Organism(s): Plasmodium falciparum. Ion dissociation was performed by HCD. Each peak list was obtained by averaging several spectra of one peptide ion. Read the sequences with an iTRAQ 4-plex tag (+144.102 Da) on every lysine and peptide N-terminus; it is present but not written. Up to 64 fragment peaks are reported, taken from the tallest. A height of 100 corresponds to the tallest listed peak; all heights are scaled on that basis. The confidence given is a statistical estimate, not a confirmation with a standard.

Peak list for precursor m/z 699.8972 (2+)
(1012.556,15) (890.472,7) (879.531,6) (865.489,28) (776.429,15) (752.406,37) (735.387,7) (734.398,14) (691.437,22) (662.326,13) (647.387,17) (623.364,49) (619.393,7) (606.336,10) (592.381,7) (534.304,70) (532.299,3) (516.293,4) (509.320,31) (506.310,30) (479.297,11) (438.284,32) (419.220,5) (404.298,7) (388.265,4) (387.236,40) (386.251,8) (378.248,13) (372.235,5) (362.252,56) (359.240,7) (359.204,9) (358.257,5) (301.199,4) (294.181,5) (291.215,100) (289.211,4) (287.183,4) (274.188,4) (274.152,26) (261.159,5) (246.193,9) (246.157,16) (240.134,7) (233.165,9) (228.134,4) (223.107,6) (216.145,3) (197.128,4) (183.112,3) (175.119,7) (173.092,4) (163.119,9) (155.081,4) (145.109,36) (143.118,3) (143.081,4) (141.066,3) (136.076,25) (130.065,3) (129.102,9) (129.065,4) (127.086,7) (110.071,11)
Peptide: EIFIENFAK
Estimated confidence: confident, 99%
Theoretical neutral mass: 1397.7798 Da; Intensity explained: 68%; Order not fixed by the main ion series: none
Peak annotations: 291.215 (y1) | 534.304 (b3) | 362.252 (y2) | 623.364 (y4) | 387.236 (b2) | 752.406 (y5) | 145.109 (cleaved tag) | 509.320 (y3) | 506.310 (a3) | 865.489 (y6) | 274.152 (b1) | 647.387 (b4) | 246.157 (a1) | 1012.556 (y7) | 776.429 (b5) | 734.398 (y5-H2O) | 606.336 (y4-NH3) | 233.165 (int(IF-CO)) | 890.472 (b6) | 359.240 (a2) | 619.393 (a4) | 261.159 (int(IF)) | 274.188 (y1-NH3) | 516.293 (b3-H2O)